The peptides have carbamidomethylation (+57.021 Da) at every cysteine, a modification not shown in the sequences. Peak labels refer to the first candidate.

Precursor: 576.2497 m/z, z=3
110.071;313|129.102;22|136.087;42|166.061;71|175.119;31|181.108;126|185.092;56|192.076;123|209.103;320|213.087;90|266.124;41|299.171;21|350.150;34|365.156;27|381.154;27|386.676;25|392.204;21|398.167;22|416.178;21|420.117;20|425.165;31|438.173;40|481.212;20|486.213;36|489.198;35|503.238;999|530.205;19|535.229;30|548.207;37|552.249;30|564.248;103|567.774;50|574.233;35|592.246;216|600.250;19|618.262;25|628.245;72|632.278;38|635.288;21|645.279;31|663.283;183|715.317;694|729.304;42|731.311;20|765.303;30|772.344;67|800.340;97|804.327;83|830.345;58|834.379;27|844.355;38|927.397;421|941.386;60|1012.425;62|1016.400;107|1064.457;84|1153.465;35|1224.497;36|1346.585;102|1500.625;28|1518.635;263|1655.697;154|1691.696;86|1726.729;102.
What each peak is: {"Imm-H": 110.07, "y1": 175.12, "a2": 181.11, "int PD-CO": 185.09, "b2": 209.10, "int PD": 213.09, "b3": 266.12, "b4": 381.15, "int DGPQ": 398.17, "int PDPD": 425.17, "b5": 438.17, "y4-NH3": 486.21, "y4": 503.24, "b6": 535.23, "y5-H2O": 600.25, "y5": 618.26, "a7": 635.29, "y11 2+": 645.28, "b7": 663.28, "y6": 715.32, "y13 2+": 731.31, "a8": 772.34, "b8": 800.34, "y7": 830.35, "y8": 927.40, "b10": 1012.43, "y9": 1064.46, "b12": 1224.50, "y12": 1346.59, "y14-H2O": 1500.63, "y14": 1518.64, "y15": 1655.70, "parent": 1726.73}
ID: AHGDGPQHPDPDPCAR
How sure: high
Modifications: only the fixed ones | Error: -0.3 ppm | Share of listed intensity explained: 74% | Measured neutral mass: 1725.727 Da | Stretches of unproven order: P13-A15

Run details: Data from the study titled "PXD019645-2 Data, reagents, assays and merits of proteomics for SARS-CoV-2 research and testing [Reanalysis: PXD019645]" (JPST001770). The proteins were cleaved with trypsin. The instrument used was Orbitrap Fusion Lumos.